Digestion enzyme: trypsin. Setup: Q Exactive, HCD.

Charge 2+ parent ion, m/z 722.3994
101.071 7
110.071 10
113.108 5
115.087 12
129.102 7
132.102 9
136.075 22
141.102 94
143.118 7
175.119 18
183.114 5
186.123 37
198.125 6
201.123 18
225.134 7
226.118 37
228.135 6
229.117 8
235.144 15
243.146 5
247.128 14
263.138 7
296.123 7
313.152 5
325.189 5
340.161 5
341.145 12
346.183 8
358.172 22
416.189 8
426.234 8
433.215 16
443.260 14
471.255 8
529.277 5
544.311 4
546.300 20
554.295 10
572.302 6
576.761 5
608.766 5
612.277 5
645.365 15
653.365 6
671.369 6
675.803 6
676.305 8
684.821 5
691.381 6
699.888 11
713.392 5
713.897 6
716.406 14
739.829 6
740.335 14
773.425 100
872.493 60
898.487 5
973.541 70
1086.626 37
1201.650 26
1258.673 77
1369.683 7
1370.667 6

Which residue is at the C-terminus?
R, that is, arginine.

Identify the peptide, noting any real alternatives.
  [+57.0215]-KGDLTVGAVLSGNR, probability 85%

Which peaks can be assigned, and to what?
y1 (175.12) | internal TV-H2O (183.11) | b1 (186.12) | internal TV (201.12) | b2-H2O (225.13) | b2-NH3 (226.12) | internal VGA (228.14) | internal DL (229.12) | b2 (243.15) | b3-H2O (340.16) | b3-NH3 (341.15) | y3 (346.18) | b3 (358.17) | y4-NH3 (416.19) | y4 (433.22) | a4 (443.26) | b4 (471.26) | y5-NH3 (529.28) | a5 (544.31) | y5 (546.30) | b5-H2O (554.30) | b5 (572.30) | y6 (645.37) | b6-H2O (653.37) | b6 (671.37) | p-H2O++ (713.39) | p-H2O++ iso1 (713.90) | y7 (716.41) | y8 (773.43) | y9 (872.49) | y10 (973.54) | y11 (1086.63) | y12 (1201.65) | y13 (1258.67)

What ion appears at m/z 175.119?
Ion: y1. m/z: 175.119. Corresponds to the last residue (R), charge 1+.